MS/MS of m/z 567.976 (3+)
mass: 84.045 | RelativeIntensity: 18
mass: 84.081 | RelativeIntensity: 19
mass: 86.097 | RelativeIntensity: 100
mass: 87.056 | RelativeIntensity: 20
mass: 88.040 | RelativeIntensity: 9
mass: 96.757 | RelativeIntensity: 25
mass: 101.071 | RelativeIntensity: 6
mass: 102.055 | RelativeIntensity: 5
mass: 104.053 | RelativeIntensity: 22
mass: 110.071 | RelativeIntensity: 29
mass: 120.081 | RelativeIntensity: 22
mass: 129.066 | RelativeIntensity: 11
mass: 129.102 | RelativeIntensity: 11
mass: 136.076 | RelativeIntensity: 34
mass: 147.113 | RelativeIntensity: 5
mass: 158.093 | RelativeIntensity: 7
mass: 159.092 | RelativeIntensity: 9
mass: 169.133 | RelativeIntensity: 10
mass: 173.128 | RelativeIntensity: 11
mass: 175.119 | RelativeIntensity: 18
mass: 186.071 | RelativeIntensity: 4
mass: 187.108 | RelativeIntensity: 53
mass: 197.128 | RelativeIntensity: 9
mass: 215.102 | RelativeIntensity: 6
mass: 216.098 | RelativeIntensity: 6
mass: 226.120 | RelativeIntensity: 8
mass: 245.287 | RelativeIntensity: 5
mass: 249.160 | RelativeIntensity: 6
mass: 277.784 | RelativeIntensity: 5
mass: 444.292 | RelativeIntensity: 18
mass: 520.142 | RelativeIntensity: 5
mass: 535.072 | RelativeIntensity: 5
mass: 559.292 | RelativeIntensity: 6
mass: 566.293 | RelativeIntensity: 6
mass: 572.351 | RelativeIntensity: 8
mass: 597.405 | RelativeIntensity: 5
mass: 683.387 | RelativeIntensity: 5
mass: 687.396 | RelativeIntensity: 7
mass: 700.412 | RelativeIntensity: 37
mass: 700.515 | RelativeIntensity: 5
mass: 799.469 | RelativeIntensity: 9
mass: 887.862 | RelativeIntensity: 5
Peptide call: TNPVFVNMVQQGLVR (confidence 99%)
Elemental formula: C75H124N22O21S
Theoretical neutral mass: 1700.9032 Da
Explained intensity: 51%
Cleavages seen: 6 of 14
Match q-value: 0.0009
Protein: Peptidase A1 domain-containing protein (TRIADDRAFT_36922, B3RK44)
Location: 187-201
Measured neutral mass: 1700.906 Da
Ions assigned:
mass: 84.045 | RelativeIntensity: 18 | assignment: immonium Q-NH3
mass: 84.081 | RelativeIntensity: 19 | assignment: ?
mass: 86.097 | RelativeIntensity: 100 | assignment: immonium L/I
mass: 87.056 | RelativeIntensity: 20 | assignment: immonium N
mass: 88.040 | RelativeIntensity: 9 | assignment: ?
mass: 96.757 | RelativeIntensity: 25 | assignment: ?
mass: 101.071 | RelativeIntensity: 6 | assignment: immonium Q
mass: 102.055 | RelativeIntensity: 5 | assignment: ?
mass: 104.053 | RelativeIntensity: 22 | assignment: immonium M
mass: 110.071 | RelativeIntensity: 29 | assignment: ?
mass: 120.081 | RelativeIntensity: 22 | assignment: immonium F
mass: 129.066 | RelativeIntensity: 11 | assignment: ?
mass: 129.102 | RelativeIntensity: 11 | assignment: ?
mass: 136.076 | RelativeIntensity: 34 | assignment: ?
mass: 147.113 | RelativeIntensity: 5 | assignment: ?
mass: 158.093 | RelativeIntensity: 7 | assignment: y1-NH3
mass: 159.092 | RelativeIntensity: 9 | assignment: ?
mass: 169.133 | RelativeIntensity: 10 | assignment: int PV-CO
mass: 173.128 | RelativeIntensity: 11 | assignment: ?
mass: 175.119 | RelativeIntensity: 18 | assignment: y1
mass: 186.071 | RelativeIntensity: 4 | assignment: ?
mass: 187.108 | RelativeIntensity: 53 | assignment: ?
mass: 197.128 | RelativeIntensity: 9 | assignment: int PV
mass: 215.102 | RelativeIntensity: 6 | assignment: ?
mass: 216.098 | RelativeIntensity: 6 | assignment: b2
mass: 226.120 | RelativeIntensity: 8 | assignment: ?
mass: 245.287 | RelativeIntensity: 5 | assignment: ?
mass: 249.160 | RelativeIntensity: 6 | assignment: ?
mass: 277.784 | RelativeIntensity: 5 | assignment: ?
mass: 444.292 | RelativeIntensity: 18 | assignment: y4
mass: 520.142 | RelativeIntensity: 5 | assignment: ?
mass: 535.072 | RelativeIntensity: 5 | assignment: ?
mass: 559.292 | RelativeIntensity: 6 | assignment: b5
mass: 566.293 | RelativeIntensity: 6 | assignment: ?
mass: 572.351 | RelativeIntensity: 8 | assignment: y5
mass: 597.405 | RelativeIntensity: 5 | assignment: ?
mass: 683.387 | RelativeIntensity: 5 | assignment: y6-NH3
mass: 687.396 | RelativeIntensity: 7 | assignment: ?
mass: 700.412 | RelativeIntensity: 37 | assignment: y6
mass: 700.515 | RelativeIntensity: 5 | assignment: ?
mass: 799.469 | RelativeIntensity: 9 | assignment: ?
mass: 887.862 | RelativeIntensity: 5 | assignment: ?

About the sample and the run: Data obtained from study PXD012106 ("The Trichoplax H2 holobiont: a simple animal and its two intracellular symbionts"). Biological source: Trichoplax sp. H2. Experimental condition: material: whole animals. Digest: trypsin. Spectra from Q Exactive, fragmentation method HCD.